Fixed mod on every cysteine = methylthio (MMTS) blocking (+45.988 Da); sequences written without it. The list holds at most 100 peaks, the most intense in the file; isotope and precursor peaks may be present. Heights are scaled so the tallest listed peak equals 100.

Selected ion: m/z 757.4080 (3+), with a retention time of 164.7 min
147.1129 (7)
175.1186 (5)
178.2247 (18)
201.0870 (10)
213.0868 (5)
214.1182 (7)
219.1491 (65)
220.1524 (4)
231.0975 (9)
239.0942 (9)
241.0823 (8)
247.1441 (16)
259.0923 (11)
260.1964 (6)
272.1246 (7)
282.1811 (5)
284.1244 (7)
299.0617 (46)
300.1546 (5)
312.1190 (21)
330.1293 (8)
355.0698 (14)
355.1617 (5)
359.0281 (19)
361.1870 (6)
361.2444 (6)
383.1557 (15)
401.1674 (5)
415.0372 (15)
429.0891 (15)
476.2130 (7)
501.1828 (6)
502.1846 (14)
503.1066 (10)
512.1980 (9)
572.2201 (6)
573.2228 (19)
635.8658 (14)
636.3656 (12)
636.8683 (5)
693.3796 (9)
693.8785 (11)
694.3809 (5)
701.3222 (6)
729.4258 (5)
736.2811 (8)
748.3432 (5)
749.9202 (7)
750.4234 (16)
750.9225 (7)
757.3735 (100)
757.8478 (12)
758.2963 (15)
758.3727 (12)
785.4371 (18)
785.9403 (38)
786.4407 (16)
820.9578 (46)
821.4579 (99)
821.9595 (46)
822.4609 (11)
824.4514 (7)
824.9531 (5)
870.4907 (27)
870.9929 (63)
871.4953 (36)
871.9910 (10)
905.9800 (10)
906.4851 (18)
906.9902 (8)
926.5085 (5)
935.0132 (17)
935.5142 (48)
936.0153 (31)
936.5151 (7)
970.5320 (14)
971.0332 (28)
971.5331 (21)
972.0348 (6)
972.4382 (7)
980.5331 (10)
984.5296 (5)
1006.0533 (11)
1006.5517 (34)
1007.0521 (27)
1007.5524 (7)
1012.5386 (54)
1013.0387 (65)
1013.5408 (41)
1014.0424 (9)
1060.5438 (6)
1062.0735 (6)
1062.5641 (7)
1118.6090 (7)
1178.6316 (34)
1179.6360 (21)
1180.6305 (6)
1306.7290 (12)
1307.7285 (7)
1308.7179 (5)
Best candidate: FVGGVYGGNIKPTPFLCLTLK, 0.99
PTMs: only the fixed ones | Elemental formula: C107H168N24O26S2 | Calculated mass: 2269.2003 Da | Backbone bonds with an ion: 11 of 20 | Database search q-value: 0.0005 | Source protein: Pre-mRNA-splicing factor 38A (Prpf38a, Q4FK66) | Location: 56-76 | Taxon: Mus musculus | Neutral mass: 2269.202 Da
Annotation: 147.1129 -> y1, 260.1964 -> y2, 361.2444 -> y3, 980.5331 -> y8, 1178.6316 -> y10, 1306.7290 -> y11, 905.9800 -> y16(2+), 1012.5386 -> y19(2+), 1062.0735 -> y20(2+), 247.1441 -> b2, 361.1870 -> b4, 824.4514 -> b16(2+), 219.1491 -> a2, 214.1182 -> internal VGG, 220.1524 -> a2 iso1, 824.9531 -> b16(2+) iso1, 906.4851 -> y16(2+) iso1, 906.9902 -> y16(2+) iso2, 1013.0387 -> y19(2+) iso1, 1013.5408 -> y19(2+) iso2, 1014.0424 -> y19(2+) iso3, 1179.6360 -> y10 iso1, 1180.6305 -> y10 iso2, 1307.7285 -> y11 iso1

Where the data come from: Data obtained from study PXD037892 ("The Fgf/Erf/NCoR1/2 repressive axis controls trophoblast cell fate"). Derived from Mus musculus. Digest: trypsin. MS2 fragmentation method: HCD.